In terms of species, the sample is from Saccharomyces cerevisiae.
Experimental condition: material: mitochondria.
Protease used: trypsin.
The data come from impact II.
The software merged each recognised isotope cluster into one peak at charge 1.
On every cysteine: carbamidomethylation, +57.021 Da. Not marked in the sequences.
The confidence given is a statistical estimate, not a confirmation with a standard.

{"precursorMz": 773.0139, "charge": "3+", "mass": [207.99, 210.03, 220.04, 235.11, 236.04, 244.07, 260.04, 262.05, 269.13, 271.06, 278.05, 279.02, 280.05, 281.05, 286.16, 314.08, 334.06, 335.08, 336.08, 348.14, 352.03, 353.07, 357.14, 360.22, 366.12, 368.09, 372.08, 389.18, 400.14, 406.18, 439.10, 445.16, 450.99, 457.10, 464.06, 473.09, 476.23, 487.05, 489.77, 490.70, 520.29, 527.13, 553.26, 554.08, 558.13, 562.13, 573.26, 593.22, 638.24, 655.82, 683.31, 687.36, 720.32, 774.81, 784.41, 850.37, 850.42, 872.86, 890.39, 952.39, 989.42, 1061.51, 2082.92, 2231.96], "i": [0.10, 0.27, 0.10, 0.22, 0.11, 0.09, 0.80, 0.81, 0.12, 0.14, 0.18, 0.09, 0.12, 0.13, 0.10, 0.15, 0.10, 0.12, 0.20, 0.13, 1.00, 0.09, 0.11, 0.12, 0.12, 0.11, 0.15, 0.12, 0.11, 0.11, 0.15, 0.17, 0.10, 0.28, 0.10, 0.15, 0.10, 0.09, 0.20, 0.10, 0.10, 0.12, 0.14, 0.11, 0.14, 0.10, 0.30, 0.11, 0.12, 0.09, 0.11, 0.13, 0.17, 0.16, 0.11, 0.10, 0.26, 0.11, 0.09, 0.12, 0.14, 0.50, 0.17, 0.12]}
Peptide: AYTTTNADSTTEPLMFHCTR (high)
Mods: only the fixed ones; Calculated monoisotopic mass: 2316.0151 Da; Error: +2.1 ppm; Bond coverage: 5 of 19; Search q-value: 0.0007; From protein: Genetic interactor of prohibitin 5, mitochondrial (GEP5, Q12393); Position in protein: 270-289; Organism: Saccharomyces cerevisiae; Stretches of unproven order: A1-Y2, N6-E12, P13-M15, H17-R20
Matched peaks: 235.11 b2, 573.26 y4, 720.32 y5, 890.39 y15^2, 1061.51 y8, 2082.92 y18